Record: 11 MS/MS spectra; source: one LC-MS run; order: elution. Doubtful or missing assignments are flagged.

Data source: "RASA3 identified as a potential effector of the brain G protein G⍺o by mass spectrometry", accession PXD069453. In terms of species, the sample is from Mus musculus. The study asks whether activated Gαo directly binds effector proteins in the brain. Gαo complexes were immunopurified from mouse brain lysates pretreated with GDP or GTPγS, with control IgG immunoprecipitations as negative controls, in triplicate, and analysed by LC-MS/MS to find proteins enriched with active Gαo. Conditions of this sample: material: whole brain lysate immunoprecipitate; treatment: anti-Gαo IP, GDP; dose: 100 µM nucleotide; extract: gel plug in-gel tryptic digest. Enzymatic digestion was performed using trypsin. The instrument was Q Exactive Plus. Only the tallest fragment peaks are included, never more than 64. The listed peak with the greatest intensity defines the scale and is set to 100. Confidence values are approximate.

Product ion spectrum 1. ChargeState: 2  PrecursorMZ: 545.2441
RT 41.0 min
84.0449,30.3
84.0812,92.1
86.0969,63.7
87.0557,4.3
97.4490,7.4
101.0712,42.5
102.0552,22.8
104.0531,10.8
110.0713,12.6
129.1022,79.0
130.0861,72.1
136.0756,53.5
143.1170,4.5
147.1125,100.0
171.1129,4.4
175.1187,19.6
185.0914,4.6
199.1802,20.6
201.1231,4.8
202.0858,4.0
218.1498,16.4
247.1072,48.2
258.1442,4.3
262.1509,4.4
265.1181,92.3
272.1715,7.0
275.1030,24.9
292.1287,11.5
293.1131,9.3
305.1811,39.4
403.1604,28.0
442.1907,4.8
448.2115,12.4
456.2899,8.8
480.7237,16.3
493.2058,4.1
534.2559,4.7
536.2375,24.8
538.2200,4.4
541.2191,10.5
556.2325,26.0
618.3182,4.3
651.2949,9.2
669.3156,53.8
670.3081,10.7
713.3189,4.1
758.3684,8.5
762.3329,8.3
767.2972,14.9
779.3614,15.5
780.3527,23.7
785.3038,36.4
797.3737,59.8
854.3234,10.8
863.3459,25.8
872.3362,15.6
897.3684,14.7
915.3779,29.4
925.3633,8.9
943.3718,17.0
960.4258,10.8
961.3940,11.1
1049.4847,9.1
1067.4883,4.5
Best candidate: EYQLNDSAK, carrying a sodium ion in place of a proton (+21.982 Da) at an undetermined site
Estimated confidence: highly likely, 90%
From protein: Guanine nucleotide-binding protein G(o) subunit alpha (Gnao1, P18872); Position in protein: 146-154; Species: Mus musculus
Peak identities:
ion	m/z
y_1	147.1125
a_2	265.1181
immonium K-NH3	84.0812
y_1-H2O	129.1022
y_1-NH3	130.0861
immonium L/I	86.0969
y_7	797.3737
y_6	669.3156
immonium Y	136.0756
immonium Q	101.0712
y_3	305.1811
b_6	785.3038
immonium E-H2O	84.0449
a_8	915.3779
b_3-H2O	403.1604
y_5	556.2325
b_2-H2O	275.1030
p-H2O++	536.2375
y_7-NH3	780.3527
a_1	102.0552
b_8	943.3718
y_2	218.1498
y_8++	480.7237
b_7	872.3362
y_7-H2O	779.3614
b_6-H2O	767.2972
YQ internal	292.1287
y_8	960.4258
b_7-H2O	854.3234
b_2	293.1131
b_8-H2O	925.3633
y_2-NH3	201.1231
y_4	442.1907
b_4	534.2559
y_5-H2O	538.2200
immonium N	87.0557

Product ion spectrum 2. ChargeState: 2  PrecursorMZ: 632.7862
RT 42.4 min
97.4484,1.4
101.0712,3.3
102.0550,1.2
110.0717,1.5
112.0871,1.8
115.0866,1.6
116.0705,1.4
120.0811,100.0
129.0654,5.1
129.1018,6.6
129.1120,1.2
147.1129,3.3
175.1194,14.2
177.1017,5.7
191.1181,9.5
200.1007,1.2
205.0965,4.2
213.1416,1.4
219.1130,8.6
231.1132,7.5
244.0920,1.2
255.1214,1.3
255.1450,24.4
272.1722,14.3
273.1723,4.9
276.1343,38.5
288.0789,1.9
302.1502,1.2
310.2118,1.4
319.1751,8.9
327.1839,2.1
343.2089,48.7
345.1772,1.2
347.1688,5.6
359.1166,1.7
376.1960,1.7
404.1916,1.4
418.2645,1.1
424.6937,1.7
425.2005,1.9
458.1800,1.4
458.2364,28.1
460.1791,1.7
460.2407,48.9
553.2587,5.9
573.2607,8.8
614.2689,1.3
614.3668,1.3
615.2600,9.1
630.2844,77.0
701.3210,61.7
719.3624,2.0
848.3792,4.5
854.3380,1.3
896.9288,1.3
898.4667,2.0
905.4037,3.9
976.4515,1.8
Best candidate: C[Carbamidomethyl]KAGFAGDDAPR
Estimated confidence: more likely than not, 65%
Other possibilities: KC[Carbamidomethyl]AGFAGDDAPR [less likely, 20%]
The peaks leave doubt about the order of one residue pair.
Peak identities (first sequence):
ion	m/z
immonium F	120.0811
y_6	630.2844
y_7	701.3210
y_3	343.2089
AGF internal	276.1343
y_4	458.2364
y_2-NH3	255.1450
y_2	272.1722
y_1	175.1194
FA-CO internal	191.1181
y_5	573.2607
FA internal	219.1130
GF-CO internal	177.1017
AGFA internal	347.1688
AG internal	129.0654
y_8	848.3792
GF internal	205.0965
y_9	905.4037
AG-CO internal	101.0712
immonium R-NH3	112.0871
y_10	976.4515
y_8++	424.6937
AGD internal	244.0920
immonium R	129.1120

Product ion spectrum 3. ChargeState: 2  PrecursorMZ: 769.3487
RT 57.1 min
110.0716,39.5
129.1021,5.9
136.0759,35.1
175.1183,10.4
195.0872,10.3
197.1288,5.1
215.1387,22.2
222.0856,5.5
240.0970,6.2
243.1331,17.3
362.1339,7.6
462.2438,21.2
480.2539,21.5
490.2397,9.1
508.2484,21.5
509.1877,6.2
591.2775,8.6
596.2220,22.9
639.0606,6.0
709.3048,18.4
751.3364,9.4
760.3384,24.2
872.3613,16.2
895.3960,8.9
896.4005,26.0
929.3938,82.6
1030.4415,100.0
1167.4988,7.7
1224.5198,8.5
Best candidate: ELAGHTGYLSC[Propionamide]C[Carbamidomethyl]R
Estimated confidence: more likely than not, 75%
Peak identities:
ion	m/z
y_8	1030.4415
y_7	929.3938
immonium H	110.0716
immonium Y	136.0759
p-H2O++	760.3384
y_4	596.2220
a_2	215.1387
b_5	508.2484
a_5	480.2539
y_5	709.3048
b_2	243.1331
y_1	175.1183
GH internal	195.0872
b_5-H2O	490.2397
y_10	1224.5198
y_9	1167.4988

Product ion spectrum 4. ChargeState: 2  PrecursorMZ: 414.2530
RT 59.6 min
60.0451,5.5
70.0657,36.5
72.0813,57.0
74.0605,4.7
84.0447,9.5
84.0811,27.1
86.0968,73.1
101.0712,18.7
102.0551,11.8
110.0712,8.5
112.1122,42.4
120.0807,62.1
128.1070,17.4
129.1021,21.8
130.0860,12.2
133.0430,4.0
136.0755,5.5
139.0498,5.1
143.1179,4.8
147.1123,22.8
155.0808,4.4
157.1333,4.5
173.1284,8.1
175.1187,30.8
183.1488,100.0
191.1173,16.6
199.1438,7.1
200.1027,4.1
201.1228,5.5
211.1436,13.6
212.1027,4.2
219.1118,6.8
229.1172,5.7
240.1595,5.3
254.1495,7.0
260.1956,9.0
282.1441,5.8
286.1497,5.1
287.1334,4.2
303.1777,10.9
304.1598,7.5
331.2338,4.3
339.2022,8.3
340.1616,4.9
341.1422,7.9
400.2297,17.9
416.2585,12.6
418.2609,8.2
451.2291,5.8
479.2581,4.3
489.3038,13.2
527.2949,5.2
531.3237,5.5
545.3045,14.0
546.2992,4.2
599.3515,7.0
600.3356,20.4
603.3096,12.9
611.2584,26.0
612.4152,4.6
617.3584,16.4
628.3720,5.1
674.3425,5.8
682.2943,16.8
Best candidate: [Delta:H(2)C(2)]-ALQASALK
Estimated confidence: more likely than not, 80%
Peak identities:
ion	m/z
a_2	183.1488
immonium L/I	86.0968
a_1	70.0657
immonium K-NH3	84.0811
y_1	147.1123
y_1-H2O	129.1021
y_6-NH3	600.3356
immonium Q	101.0712
y_6	617.3584
b_2	211.1436
y_5	489.3038
y_1-NH3	130.0860
immonium Q-NH3	84.0447
y_2	260.1956
b_3	339.2022
y_4	418.2609
y_6-H2O	599.3515
y_4-NH3++	201.1228
immonium S	60.0451
b_5-H2O	479.2581
y_3	331.2338
QAS internal	287.1334

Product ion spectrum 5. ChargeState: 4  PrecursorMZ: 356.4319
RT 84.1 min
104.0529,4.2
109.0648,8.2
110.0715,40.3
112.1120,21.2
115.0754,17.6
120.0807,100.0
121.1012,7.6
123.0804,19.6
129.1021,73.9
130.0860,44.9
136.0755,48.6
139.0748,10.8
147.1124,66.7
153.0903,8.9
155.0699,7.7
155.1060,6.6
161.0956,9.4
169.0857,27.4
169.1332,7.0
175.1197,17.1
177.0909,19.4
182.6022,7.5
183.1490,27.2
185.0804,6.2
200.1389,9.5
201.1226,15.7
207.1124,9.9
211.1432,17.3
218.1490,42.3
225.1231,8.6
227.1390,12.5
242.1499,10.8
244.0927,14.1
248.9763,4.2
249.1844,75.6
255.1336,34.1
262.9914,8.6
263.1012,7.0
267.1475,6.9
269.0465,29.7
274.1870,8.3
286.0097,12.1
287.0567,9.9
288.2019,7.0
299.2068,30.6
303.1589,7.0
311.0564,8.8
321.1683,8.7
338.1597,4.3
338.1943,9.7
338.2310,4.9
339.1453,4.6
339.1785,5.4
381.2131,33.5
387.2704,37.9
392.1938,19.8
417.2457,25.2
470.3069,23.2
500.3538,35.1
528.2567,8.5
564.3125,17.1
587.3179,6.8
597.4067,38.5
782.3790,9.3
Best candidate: [Delta:H(2)C(2)]-LDHKFDLM[Oxidation]YAK
Estimated confidence: highly likely, 90%
Modifications: an acetaldehyde adduct on the N-terminus and oxidation on M8; Calculated monoisotopic mass: 1421.7013 Da
Peak identities:
ion	m/z
immonium F	120.0807
y_1-H2O	129.1021
y_1	147.1124
immonium Y	136.0755
y_1-NH3	130.0860
y_2	218.1490
immonium H	110.0715
b_2	255.1336
y_3	381.2131
a_1	112.1120
b_3	392.1938
y_2-NH3	201.1226
a_2	227.1390
y_2-H2O	200.1389
b_6	782.3790
y_5++	321.1683
y_4	528.2567
immonium M	104.0529

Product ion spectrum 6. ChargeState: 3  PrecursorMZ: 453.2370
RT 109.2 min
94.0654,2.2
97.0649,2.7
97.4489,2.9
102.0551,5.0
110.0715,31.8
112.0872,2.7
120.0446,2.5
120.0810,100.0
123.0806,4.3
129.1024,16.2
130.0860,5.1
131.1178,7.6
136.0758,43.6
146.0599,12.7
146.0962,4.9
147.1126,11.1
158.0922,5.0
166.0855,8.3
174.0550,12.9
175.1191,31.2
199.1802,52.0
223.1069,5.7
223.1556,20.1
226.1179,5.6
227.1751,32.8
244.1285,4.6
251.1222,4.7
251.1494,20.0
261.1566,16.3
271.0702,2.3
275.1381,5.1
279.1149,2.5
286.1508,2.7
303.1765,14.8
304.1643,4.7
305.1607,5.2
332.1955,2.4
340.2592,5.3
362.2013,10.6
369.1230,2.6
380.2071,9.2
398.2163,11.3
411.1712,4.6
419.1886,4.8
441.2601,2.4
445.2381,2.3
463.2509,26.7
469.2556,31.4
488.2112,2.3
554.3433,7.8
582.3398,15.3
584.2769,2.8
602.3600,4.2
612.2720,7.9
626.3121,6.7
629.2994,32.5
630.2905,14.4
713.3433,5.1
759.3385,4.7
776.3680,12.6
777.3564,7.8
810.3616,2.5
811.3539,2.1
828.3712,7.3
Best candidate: HIFALFNT[Dehydrated]EQR
Estimated confidence: about even, 55%
Other possibilities: HIFALFNTE[Dehydrated]QR [less likely, 35%]
The peaks do not settle the modification site.
From protein: Dynamin-1 (Dnm1, P39053); Position in protein: 584-594; Species: Mus musculus
Peak identities (first sequence):
ion	m/z
immonium F	120.0810
y_5	629.2994
immonium H	110.0715
b_4	469.2556
y_1	175.1191
a_2	223.1556
b_2	251.1494
b_5	582.3398
y_2	303.1765
y_6	776.3680
b_3	398.2163
b_3-H2O	380.2071
y_5-NH3	612.2720
a_5	554.3433
immonium E	102.0551
y_1-NH3	158.0922
y_6-NH3	759.3385
immonium R-NH3	112.0872
y_2-NH3	286.1508
IFA internal	332.1955
a_4	441.2601

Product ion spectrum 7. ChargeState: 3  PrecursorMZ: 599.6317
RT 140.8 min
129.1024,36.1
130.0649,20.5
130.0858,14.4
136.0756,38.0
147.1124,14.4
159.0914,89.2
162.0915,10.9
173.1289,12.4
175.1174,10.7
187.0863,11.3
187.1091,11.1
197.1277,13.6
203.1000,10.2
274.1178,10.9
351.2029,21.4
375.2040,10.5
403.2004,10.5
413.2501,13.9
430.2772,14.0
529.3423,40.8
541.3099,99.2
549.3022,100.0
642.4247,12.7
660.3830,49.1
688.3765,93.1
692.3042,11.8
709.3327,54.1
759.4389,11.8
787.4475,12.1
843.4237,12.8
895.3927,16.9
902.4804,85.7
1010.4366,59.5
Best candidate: [Acetyl]-RTIQFVDWC[Carbamidomethyl]PTGFK
Estimated confidence: more likely than not, 80%
Peak identities:
ion	m/z
y_5	549.3022
b_4	541.3099
b_5	688.3765
immonium W	159.0914
b_7	902.4804
y_8	1010.4366
y_6	709.3327
a_5	660.3830
y_1-H2O	129.1024
y_3	351.2029
y_1	147.1124
y_1-NH3	130.0858
b_3	413.2501
b_6	787.4475
y_6-NH3	692.3042
QFV internal	375.2040
PTGF internal	403.2004

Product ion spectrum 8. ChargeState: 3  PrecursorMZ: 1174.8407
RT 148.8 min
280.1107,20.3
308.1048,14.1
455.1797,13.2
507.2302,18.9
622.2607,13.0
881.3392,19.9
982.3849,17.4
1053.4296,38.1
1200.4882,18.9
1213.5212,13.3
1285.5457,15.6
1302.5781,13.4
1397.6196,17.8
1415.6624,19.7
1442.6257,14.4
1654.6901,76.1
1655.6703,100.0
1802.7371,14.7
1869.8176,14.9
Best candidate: QTFTGHESDINAIC[Carbamidomethyl]FFPN[Deamidated]GNAFATGSDDATC[Carbamidomethyl]R
Estimated confidence: less likely, 30%
Other possibilities: Q[Deamidated]TFTGHESDINAIC[Carbamidomethyl]FFPNGNAFATGSDDATC[Carbamidomethyl]R [less likely, 10%]; QTFTGHESDINAIC[Carbamidomethyl]FFPNGNAFATGSDDATC[Carbamidomethyl]R with an M+1 precursor [less likely, 5%]; QTFTGHESDINAIC[Carbamidomethyl]FFPNGN[Deamidated]AFATGSDDATC[Carbamidomethyl]R [less likely, 5%]
Peak identities (first sequence):
ion	m/z
y_16	1654.6901
y_10	1053.4296
C[Carbamidomethyl]F-CO internal	280.1107
y_8	881.3392
y_11	1200.4882
y_4	507.2302
b_13-NH3	1397.6196
y_9	982.3849
b_27-NH3++	1442.6257
C[Carbamidomethyl]F internal	308.1048
b_11-NH3	1213.5212
y_5	622.2607

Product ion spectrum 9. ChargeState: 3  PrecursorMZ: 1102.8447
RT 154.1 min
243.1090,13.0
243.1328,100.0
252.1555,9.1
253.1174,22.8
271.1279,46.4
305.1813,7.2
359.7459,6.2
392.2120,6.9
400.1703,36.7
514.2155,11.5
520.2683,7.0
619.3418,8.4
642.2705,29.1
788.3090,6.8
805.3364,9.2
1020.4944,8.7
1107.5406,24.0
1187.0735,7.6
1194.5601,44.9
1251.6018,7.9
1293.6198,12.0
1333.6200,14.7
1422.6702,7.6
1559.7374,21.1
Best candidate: [Acetyl]-DIENQYETQITQIEHEVSSSGQEVQSSAK
Estimated confidence: highly likely, 90%
Modifications: acetylation on the N-terminus; Chemical formula: C137H216N38O57; Calculated monoisotopic mass: 3305.5172 Da; From protein: Keratin, type I cytoskeletal 9 (KRT9, P35527); Position in protein: 340-368; Species: Homo sapiens
Peak identities:
ion	m/z
a_2	243.1328
b_2	271.1279
y_12	1194.5601
b_3	400.1703
b_5	642.2705
y_11	1107.5406
b_2-H2O	253.1174
y_15	1559.7374
NQ internal	243.1090
y_13	1293.6198
b_4	514.2155
b_6	805.3364
y_10	1020.4944
y_6	619.3418
y_23++	1251.6018
y_14	1422.6702
y_22++	1187.0735
y_3	305.1813
y_5	520.2683
y_4	392.2120
b_6-NH3	788.3090

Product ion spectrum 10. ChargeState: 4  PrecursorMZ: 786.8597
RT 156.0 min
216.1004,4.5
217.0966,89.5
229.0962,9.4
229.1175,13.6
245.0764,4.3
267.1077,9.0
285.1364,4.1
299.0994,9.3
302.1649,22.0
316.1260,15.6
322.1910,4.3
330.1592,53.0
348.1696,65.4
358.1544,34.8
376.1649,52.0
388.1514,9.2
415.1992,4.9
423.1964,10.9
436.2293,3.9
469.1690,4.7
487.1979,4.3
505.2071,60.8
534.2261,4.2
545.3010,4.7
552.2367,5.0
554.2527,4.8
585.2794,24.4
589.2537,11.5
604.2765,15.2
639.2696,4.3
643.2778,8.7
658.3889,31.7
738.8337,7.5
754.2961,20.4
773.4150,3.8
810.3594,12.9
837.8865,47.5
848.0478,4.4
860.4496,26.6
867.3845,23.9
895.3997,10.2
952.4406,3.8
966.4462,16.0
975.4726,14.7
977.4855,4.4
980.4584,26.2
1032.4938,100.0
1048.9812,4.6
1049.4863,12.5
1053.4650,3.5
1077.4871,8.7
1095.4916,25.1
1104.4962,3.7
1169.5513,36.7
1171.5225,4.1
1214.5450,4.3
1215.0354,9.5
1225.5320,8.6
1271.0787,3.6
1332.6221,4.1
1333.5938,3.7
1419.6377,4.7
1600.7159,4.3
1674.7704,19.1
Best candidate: [Acetyl]-FWEVISDEHGIDPTGSYHGDSDLQLER
Estimated confidence: more likely than not, 80%
Peak identities:
ion	m/z
y_9	1032.4938
a_2	348.1696
b_3	505.2071
b_2	376.1649
y_15++	837.8865
y_10	1169.5513
b_2-H2O	358.1544
y_5	658.3889
y_7	860.4496
y_18++	980.4584
y_10++	585.2794
b_23+++	867.3845
y_15	1674.7704
WE internal	316.1260
b_4	604.2765
y_8	975.4726
EV internal	229.1175
HGID internal	423.1964
y_16++	895.3997
EH internal	267.1077
PTGSYH internal	643.2778
y_13++	738.8337
WEV internal	415.1992
y_4	545.3010
SDEH internal	469.1690
y_12	1419.6377
y_19++	1048.9812
y_22++	1214.5450
DE internal	245.0764
b_3-H2O	487.1979
y_11	1332.6221
y_6	773.4150
y_20-H2O++	1104.4962
y_23++	1271.0787

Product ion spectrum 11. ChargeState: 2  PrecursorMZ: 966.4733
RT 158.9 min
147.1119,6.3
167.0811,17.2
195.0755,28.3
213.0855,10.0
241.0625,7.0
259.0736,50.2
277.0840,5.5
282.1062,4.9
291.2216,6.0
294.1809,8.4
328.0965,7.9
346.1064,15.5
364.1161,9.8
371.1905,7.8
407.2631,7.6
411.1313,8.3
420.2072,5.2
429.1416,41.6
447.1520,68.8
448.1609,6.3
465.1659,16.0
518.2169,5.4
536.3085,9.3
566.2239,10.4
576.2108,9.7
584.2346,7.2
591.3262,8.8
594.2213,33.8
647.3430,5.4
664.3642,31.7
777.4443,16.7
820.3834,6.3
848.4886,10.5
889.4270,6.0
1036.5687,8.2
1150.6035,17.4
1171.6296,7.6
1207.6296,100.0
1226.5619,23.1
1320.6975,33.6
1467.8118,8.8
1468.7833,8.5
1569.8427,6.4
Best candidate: [Acetyl]-M[Oxidation]SSTFIGNSTAIQELFK
Estimated confidence: highly likely, 90%
Modifications: acetylation on the N-terminus and oxidation on M1; Chemical formula: C85H134N20O29S; Calculated monoisotopic mass: 1930.9346 Da; From protein: Tubulin beta-3 chain (Tubb3, Q9ERD7); Position in protein: 363-379; Species: Mus musculus
Peak identities:
ion	m/z
y_11	1207.6296
b_4-H2O	447.1520
b_2-H2O	259.0736
b_5-H2O	594.2213
y_12	1320.6975
y_5	664.3642
y_10	1150.6035
y_6	777.4443
b_4	465.1659
b_3-H2O	346.1064
y_7	848.4886
b_2-CH4SO	213.0855
b_3	364.1161
y_4	536.3085
y_2	294.1809
y_9	1036.5687
IQE internal	371.1905
y_3	407.2631
y_1	147.1119
b_2	277.0840
y_5-NH3	647.3430